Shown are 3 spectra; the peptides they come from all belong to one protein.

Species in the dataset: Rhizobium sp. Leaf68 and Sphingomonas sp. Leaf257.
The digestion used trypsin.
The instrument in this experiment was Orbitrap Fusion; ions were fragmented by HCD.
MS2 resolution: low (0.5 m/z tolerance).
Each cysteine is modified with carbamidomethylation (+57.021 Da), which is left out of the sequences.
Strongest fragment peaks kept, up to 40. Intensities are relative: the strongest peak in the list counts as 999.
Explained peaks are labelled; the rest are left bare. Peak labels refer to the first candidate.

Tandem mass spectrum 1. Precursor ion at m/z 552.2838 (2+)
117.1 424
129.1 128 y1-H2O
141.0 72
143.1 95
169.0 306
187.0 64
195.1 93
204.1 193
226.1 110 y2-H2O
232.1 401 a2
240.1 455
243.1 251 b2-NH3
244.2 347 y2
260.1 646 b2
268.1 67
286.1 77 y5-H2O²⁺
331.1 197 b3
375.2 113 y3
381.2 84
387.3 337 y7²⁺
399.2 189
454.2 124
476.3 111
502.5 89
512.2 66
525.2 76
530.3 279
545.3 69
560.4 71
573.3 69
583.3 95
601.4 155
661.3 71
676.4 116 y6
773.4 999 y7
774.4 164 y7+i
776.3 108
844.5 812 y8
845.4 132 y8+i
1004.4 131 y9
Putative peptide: VCAPSTLMPK
Estimated confidence: almost certain
Runners-up: none found

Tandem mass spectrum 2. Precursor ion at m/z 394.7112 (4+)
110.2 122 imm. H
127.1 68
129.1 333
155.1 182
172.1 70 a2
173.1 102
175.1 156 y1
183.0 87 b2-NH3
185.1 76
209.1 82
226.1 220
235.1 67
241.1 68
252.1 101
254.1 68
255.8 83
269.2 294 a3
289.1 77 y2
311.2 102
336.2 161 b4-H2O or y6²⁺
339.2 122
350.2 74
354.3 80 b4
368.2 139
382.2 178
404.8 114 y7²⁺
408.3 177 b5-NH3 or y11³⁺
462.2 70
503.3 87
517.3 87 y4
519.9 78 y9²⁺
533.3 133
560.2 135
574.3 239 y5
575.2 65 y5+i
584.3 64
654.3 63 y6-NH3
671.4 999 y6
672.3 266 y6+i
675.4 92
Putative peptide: AKPGALVMHPGPMNR
Estimated confidence: almost certain
Runners-up: none found

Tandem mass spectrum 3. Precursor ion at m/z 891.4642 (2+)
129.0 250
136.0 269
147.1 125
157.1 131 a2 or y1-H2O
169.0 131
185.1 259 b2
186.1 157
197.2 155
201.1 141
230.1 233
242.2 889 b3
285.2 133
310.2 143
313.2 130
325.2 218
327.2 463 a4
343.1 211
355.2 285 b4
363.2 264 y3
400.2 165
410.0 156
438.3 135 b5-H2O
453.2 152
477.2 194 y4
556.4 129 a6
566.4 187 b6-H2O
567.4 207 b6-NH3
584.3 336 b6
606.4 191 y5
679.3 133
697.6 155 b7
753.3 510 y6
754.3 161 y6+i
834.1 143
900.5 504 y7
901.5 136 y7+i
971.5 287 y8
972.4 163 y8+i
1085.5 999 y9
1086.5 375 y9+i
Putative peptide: LAGLTQINAFFENSTR
Estimated confidence: almost certain
Runners-up: none found

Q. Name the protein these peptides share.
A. Aspartate carbamoyltransferase (pyrB, A0A147IQQ7, Sphingomonas sanguinis).

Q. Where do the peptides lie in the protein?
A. LAGLTQINAFFENSTR (57-72), VCAPSTLMPK (201-210), AKPGALVMHPGPMNR (268-282).

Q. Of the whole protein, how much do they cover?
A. The protein has 327 residues and they cover 41 of them (13%).